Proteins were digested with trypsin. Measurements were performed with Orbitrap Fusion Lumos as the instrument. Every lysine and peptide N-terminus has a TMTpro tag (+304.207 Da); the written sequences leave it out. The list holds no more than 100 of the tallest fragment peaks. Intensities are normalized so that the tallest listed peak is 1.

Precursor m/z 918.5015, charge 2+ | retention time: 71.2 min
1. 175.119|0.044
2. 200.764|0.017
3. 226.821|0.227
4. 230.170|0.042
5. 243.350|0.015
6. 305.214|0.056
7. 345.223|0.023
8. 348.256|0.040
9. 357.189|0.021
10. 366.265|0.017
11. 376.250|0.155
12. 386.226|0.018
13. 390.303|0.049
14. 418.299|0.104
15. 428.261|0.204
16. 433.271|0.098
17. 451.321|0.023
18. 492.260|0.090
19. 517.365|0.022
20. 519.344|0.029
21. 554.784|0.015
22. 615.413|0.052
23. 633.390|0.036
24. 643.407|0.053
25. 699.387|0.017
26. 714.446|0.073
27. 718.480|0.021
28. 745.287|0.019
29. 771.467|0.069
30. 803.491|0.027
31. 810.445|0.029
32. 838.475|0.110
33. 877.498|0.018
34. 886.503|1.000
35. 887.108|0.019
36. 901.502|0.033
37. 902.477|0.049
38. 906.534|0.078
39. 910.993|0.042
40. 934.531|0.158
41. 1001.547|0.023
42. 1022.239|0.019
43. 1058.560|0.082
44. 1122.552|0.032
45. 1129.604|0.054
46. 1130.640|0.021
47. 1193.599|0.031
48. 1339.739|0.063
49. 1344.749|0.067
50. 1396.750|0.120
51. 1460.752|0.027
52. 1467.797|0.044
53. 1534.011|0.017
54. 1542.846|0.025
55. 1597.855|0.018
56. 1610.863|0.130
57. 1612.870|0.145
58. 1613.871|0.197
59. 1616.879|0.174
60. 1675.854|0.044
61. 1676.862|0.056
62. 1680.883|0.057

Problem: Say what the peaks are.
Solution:
* 175.119 = y1
* 305.214 = intact tag
* 345.223 = y3
* 348.256 = a1
* 376.250 = b1
* 428.261 = y4-CH4SO
* 433.271 = b2
* 492.260 = y4
* 615.413 = a4
* 643.407 = b4
* 714.446 = b5
* 771.467 = b6
* 838.475 = y8-CH4SO
* 886.503 = prec-CH4SO^2
* 902.477 = y8
* 906.534 = a7
* 934.531 = b7
* 1058.560 = y10-CH4SO
* 1122.552 = y10
* 1129.604 = y11-CH4SO
* 1130.640 = b9
* 1193.599 = y11
* 1339.739 = y13-CH4SO
* 1344.749 = b11
* 1396.750 = y14-CH4SO
* 1460.752 = y14

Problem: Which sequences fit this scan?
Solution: AGPLAGYPVVDM(ox)GIR
Conf.: 99%

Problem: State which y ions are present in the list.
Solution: y1, y3, y4, y8, y10, y11 and y14.